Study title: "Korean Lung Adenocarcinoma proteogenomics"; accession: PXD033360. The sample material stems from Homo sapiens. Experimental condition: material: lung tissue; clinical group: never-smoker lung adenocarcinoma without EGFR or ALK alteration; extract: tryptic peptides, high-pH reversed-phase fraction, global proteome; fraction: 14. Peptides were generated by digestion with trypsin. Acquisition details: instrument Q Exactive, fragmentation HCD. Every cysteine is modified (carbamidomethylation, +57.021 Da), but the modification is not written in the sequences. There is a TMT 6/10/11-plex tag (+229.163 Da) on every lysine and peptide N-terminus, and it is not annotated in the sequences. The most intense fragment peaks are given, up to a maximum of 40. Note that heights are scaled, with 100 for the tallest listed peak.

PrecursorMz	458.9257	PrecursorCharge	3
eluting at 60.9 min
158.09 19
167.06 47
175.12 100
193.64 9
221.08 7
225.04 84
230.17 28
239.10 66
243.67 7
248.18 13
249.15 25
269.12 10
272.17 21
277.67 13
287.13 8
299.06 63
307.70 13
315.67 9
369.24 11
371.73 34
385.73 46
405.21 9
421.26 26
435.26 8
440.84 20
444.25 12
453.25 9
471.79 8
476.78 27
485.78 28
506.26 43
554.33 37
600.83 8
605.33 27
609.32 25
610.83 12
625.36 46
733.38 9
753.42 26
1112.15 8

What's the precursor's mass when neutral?
It comes to 1373.755 Da, via (m/z − 1.00728) × 3.

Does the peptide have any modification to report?
No modifications to list.

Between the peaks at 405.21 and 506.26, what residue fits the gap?
Taking the difference yields 101.05, in agreement with threonine (T), residue mass 101.05.

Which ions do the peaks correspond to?
y1 = 175.12 | b4-17 = 625.36 | b5(2+) = 385.73 | y4 = 506.26 | b3-17 = 554.33 | b7(2+) = 485.78 | cleaved tag = 230.17 | b7-18(2+) = 476.78 | y5 = 605.33 | b5-17 = 753.42 | b2-17(2+) = 249.15 | y1-17 = 158.09 | b3-17(2+) = 277.67 | parent-17(3+) = 453.25 | b1(2+) = 193.64 | y3 = 405.21 | y6 = 733.38 | b9(2+) = 600.83 | y2-17 = 287.13 | b6(2+) = 435.26

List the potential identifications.
RQGAQVTTER
Posterior probability: 99%

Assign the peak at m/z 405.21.
m/z 405.21: y3, the last 3 residues (TER), charge 1+.

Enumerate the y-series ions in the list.
y1, y3, y4, y5 and y6.

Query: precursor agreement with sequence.
The m/z should be 458.9265 in theory, so the error is -1.8 ppm.

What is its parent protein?
Sialic acid-binding Ig-like lectin 5 (SIGLEC5, O15389), residues 217 to 226; the same sequence is also encoded elsewhere (other genes: 1).